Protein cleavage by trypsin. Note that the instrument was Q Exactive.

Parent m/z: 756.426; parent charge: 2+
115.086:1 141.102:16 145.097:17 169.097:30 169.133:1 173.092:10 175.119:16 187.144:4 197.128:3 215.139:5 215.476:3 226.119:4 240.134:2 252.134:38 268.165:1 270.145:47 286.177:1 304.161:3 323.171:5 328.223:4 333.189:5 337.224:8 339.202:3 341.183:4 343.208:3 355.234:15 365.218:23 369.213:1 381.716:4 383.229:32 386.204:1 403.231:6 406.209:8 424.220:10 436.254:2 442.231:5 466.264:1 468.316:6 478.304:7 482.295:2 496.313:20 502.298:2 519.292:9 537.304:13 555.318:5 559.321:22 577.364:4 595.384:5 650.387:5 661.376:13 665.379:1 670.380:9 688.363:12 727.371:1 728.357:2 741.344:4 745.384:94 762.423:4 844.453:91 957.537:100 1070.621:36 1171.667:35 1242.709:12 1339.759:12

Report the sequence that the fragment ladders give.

Given a precursor m/z of 756.426 and a charge of 2+, the neutral mass equals 1510.837 Da.

y ions read from the C-terminal end; the starting point is water plus a proton (19.018):
y1 175.119: +156.101 = R
y2 304.161: +129.042 = E
y3 403.231: +99.070 = V
y4 502.298: +99.067 = V
y5 559.321: +57.023 = G
y6 688.363: +129.042 = E
y7 745.384: +57.021 = G
y8 844.453: +99.069 = V
y9 957.537: +113.084 = L/I
y10 1070.621: +113.084 = L/I
y11 1171.667: +101.046 = T
y12 1242.709: +71.042 = A
y13 1339.759: +97.050 = P
Intact peptide (MH+) less the final y ion: 172.09 = a gap, perhaps A + T

The b series is read from the N-terminus and starts from a proton (1.007):
b2 173.092: +172.085 = a gap, perhaps A + T
b3 270.145: +97.053 = P
b4 341.183: +71.038 = A
b5 442.231: +101.048 = T
b6 555.318: +113.087 = L/I

From these steps alone: <gap 172.085>PATLLVGEGVVER. L = Leu or Ile.

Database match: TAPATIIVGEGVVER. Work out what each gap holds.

172.085 = TA (calculated 172.085)
The whole peptide comes to 1510.836 Da, against 1510.837 measured.

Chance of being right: 99%
Annotation: 957.537 y9+, 745.384 y7+, 844.453 y8+, 270.145 b3+, 252.134 b3-H2O+, 1070.621 y10+, 1171.667 y11+, 383.229 PATI internal, 169.097 AP internal, 559.321 y5+, 496.313 PATII internal, 145.097 a2+, 141.102 AP-CO internal, 175.119 y1+, 537.304 b6-H2O+, 661.376 y13-H2O++, 1339.759 y13+, 1242.709 y12+, 688.363 y6+, 173.092 b2+, 424.220 b5-H2O+, 670.380 y13++, 403.231 y3+, 323.171 b4-H2O+, 555.318 b6+, 215.139 TI internal, 595.384 PATIIV internal, 442.231 b5+, 650.387 b7-H2O+, 341.183 b4+, 187.144 TI-CO internal, 328.223 TII internal, 304.161 y2+, 197.128 TI-H2O internal, 502.298 y4+, 728.357 y7-NH3+, 240.134 APA internal, 727.371 y7-H2O+, 268.165 ATI-H2O internal, 286.177 ATI internal, 386.204 y3-NH3+